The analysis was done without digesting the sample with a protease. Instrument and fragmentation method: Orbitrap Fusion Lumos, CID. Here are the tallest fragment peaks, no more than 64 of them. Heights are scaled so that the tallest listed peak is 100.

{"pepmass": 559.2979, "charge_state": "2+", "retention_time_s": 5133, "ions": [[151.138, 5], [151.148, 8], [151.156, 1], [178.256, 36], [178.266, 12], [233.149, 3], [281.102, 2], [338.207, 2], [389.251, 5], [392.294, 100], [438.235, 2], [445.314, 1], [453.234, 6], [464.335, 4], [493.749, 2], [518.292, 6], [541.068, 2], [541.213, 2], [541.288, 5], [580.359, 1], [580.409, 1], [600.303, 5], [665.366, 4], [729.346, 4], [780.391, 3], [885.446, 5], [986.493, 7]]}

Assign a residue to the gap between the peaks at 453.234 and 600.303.
gap=147.069; residue=phenylalanine (F); residue mass=147.068

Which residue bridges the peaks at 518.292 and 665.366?
The spacing of 147.074 matches phenylalanine (F), whose residue mass is 147.068.

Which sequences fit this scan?
[Gln->pyro-Glu]-QLLDFERTL
Probability correct: 99%

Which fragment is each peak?
ion	m/z
y_2	233.149
y_3	389.251
y_4	518.292
y_5	665.366
y_6	780.391
b_3	338.207
b_4	453.234
b_5	600.303
b_6	729.346
b_7	885.446
b_8	986.493
b_8^2	493.749
y_7-H2O^2	438.235

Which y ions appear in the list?
y2, y3, y4, y5 and y6.

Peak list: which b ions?
b3, b4, b5, b6, b7 and b8.

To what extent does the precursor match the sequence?
We calculate m/z 559.2980, so the error is -0.2 ppm.

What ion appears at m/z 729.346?
m/z 729.346 is assigned as b_6, that is, the first 6 residues (QLLDFE), charge 1+.